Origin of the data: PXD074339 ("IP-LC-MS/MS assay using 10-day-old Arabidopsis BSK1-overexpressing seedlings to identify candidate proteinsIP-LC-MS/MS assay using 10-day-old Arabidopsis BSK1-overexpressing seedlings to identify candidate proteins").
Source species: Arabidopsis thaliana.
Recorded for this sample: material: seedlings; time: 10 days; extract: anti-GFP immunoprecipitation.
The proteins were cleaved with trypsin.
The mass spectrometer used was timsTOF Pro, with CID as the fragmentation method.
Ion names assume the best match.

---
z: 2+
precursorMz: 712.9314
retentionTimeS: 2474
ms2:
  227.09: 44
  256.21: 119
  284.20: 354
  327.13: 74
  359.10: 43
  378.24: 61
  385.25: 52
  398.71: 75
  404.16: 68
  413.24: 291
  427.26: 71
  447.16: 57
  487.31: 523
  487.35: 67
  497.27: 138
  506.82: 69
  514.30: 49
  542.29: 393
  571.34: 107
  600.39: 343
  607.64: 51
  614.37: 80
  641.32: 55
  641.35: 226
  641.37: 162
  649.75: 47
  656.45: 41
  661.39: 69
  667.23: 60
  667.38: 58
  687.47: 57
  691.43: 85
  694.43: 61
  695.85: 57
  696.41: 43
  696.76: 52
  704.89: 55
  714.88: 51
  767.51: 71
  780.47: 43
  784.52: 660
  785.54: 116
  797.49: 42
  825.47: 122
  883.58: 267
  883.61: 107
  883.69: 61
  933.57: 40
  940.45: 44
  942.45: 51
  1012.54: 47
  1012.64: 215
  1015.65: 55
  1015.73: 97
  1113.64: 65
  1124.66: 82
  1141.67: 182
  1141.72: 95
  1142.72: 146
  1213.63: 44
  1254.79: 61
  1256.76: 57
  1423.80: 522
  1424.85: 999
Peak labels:
487.31	y4
600.39	y5
784.52	y7
883.58	y8
1012.64	y9
506.82	y9^2
1141.67	y10
571.34	y10^2
284.20	b2
413.24	b3
542.29	b4
641.35	b5
825.47	b7
1124.66	y10-NH3
256.21	a2
385.25	a3
797.49	a7
1424.85	precursor
Shortlist:
1. (cam)-ILEEVAIIPSKR - more likely than not
Neutral mass: 1423.848 Da